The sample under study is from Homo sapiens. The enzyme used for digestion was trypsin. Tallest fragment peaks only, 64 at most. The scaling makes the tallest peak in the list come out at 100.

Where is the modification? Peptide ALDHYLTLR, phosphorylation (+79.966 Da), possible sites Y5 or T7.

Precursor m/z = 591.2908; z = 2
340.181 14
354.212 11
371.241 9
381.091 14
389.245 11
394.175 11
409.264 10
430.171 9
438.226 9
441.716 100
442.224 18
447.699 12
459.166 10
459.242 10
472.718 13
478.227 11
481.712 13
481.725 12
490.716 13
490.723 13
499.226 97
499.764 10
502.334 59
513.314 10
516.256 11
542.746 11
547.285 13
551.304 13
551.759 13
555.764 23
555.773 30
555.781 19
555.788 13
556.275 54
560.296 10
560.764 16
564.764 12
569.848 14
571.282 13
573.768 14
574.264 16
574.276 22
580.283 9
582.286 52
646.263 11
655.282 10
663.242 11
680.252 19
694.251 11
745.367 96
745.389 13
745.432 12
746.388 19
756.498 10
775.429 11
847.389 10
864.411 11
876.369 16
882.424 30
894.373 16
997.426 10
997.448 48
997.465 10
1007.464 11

So it is Y5: ALDHY[Phospho]LTLR. Take y3 at 389.245, y4 at 502.334 and b5 at 680.252: this evidence fits Y5 and not T7.

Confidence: secure
Ion assignments: 441.716 -> y6++, 499.226 -> y7++, 745.367 -> y5, 502.334 -> y4, 582.286 -> prec-H2O++, 997.448 -> y7, 882.424 -> y6, 555.773 -> y8++, 680.252 -> b5, 876.369 -> b7-H2O, 894.373 -> b7, 490.716 -> y7-NH3++, 447.699 -> b7++, 1007.464 -> b8, 389.245 -> y3, 864.411 -> y6-H2O, 371.241 -> y3-H2O